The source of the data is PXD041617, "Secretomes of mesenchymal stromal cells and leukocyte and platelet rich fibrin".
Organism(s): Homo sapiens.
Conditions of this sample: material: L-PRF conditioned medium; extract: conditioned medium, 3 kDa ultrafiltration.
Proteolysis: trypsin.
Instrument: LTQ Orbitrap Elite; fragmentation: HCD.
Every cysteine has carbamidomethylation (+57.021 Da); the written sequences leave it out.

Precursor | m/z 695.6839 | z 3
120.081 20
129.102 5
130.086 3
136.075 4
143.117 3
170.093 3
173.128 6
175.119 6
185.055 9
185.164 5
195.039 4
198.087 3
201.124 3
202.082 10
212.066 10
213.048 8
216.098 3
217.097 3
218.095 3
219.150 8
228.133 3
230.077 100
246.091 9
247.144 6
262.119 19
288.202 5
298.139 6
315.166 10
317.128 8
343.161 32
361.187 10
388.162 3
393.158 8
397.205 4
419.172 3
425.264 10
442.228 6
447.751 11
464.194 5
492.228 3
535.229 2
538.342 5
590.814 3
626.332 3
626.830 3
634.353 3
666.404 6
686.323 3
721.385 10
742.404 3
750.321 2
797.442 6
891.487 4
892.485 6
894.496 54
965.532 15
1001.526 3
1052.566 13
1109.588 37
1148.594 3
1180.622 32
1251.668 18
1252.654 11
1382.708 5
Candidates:
1. DNIVFNMAAGSAPMQLHLR	very strong, 99%
Modified residues: none | Molecular formula: C90H145N27O26S2 | Calculated monoisotopic mass: 2084.0295 Da | Mass error: +0.2 ppm | Share of listed intensity explained: 82% | Bonds covered: 16 of 18 | Protein: Apolipoprotein M (APOM, O95445) | Precursor neutral mass: 2084.030 Da | Peptide ends: one end was not made by the enzyme | Order not shown by the fragments: D1-N2, F5-N6
Identified fragments:
- 120.08: imm(F)
- 175.12: y(1)
- 198.09: int. AGS-H2O
- 202.08: a(2)
- 212.07: b(2)-H2O
- 213.05: b(2)-NH3
- 216.10: int. AGS
- 218.10: int. NM-CO
- 219.15: int. VF-CO
- 228.13: int. NI
- 230.08: b(2)
- 246.09: int. NM
- 247.14: int. VF
- 262.12: int. FN
- 288.20: y(2)
- 315.17: a(3)
- 317.13: int. NMA
- 343.16: b(3)
- 361.19: int. VFN
- 388.16: int. NMAA
- 393.16: int. FNM
- 425.26: y(3)
- 442.23: b(4)
- 447.75: y(7)++
- 464.19: int. FNMA
- 492.23: int. VFNM
- 538.34: y(4)
- 590.81: y(11)++
- 626.33: y(12)++
- 626.83: y(12)++ isotope
- 666.40: y(5)
- 797.44: y(6)
- 894.50: y(7)
- 965.53: y(8)
- 1052.57: y(9)
- 1109.59: y(10)
- 1180.62: y(11)
- 1251.67: y(12)
- 1382.71: y(13)